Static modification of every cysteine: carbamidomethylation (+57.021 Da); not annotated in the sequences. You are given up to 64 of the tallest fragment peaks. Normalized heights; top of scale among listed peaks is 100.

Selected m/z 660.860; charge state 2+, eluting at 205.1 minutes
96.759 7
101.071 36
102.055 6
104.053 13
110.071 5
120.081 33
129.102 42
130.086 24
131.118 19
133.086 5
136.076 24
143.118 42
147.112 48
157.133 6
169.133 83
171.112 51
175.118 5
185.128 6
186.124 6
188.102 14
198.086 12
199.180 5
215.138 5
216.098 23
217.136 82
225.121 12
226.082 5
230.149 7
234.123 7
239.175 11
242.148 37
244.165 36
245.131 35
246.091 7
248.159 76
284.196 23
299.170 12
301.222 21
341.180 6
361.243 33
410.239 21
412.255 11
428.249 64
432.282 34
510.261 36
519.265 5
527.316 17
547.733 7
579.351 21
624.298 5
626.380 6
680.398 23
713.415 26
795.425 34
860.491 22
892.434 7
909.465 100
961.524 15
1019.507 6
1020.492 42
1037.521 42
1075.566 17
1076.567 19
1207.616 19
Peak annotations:
147.112  y1 +K
248.159  y2 +T
361.243  y3 +L
432.282  y4 +A
579.351  y5 +F
680.398  y6 +T
795.425  y7 +D
909.465  y8 +N
1037.521  y9 +Q
519.265  y9++
1207.616  y11 +GL
171.112  b2 +LG
284.196  b3 +L
412.255  b4 +Q
129.102  y1-H2O
130.086  y1-NH3
230.149  y2-H2O
892.434  y8-NH3
1019.507  y9-H2O
1020.492  y9-NH3
510.261  y9-H2O++
624.298  b6-NH3
143.118  a2
157.133  int AL-CO
185.128  int AL
215.138  int LT
242.148  int LQ
299.170  int GLQ
101.071  imm. Q
120.081  imm. F
Likeliest peptide: LGLQNDTFALTK (99%)
Calculated monoisotopic mass: 1319.7085 Da | From protein: Aminopeptidase (TRIADDRAFT_22803, B3RRX5) | Protein positions: 579-590 | Order taken from the database: none

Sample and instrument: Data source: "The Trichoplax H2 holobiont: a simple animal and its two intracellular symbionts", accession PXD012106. The sample was obtained from Trichoplax sp. H2. Conditions of this sample: material: whole animals. Proteins were proteolysed with trypsin. For these measurements the instrument was Q Exactive and fragmentation was done by HCD.